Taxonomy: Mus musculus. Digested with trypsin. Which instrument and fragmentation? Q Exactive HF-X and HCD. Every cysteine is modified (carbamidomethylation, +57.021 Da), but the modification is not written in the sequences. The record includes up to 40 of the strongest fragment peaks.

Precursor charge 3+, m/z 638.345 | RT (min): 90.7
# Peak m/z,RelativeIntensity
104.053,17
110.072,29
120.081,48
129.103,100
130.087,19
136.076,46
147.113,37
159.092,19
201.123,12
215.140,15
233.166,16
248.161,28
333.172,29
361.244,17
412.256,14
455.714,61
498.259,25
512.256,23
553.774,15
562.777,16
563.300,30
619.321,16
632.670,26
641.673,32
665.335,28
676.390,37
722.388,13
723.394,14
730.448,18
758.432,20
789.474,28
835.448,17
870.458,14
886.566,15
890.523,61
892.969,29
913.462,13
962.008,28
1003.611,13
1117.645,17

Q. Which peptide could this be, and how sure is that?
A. KN[+0.9840]GGLGHMNITLLSDITK
Confidence: firm, 98%

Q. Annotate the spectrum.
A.
ion	m/z
y1+	147.113
y2+	248.161
y3+	361.244
y5+	563.300
y6+	676.390
y7+	789.474
y8+	890.523
y9+	1003.611
y10+	1117.645
y16++	835.448
y17++	892.969
b7+	665.335
b7++	333.172
b9++	455.714
b10++	512.256
b11++	562.777
b12++	619.321
y1-H2O+	129.103
y1-NH3+	130.087
b11-H2O++	553.774
precursor-NH3+++	632.670
int LS	201.123
int IT	215.140
imm. M	104.053
imm. H	110.072

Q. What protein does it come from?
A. Thioredoxin-dependent peroxide reductase, mitochondrial (Prdx3, P20108), residues 150 to 167.

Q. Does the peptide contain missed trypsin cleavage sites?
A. Yes, 1; the enzyme did not cut after K1.

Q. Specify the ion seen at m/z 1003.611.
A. m/z 1003.611 is y9+: the last 9 residues (ITLLSDITK), charge 1+.

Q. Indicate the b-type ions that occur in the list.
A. b7, b9, b10, b11 and b12.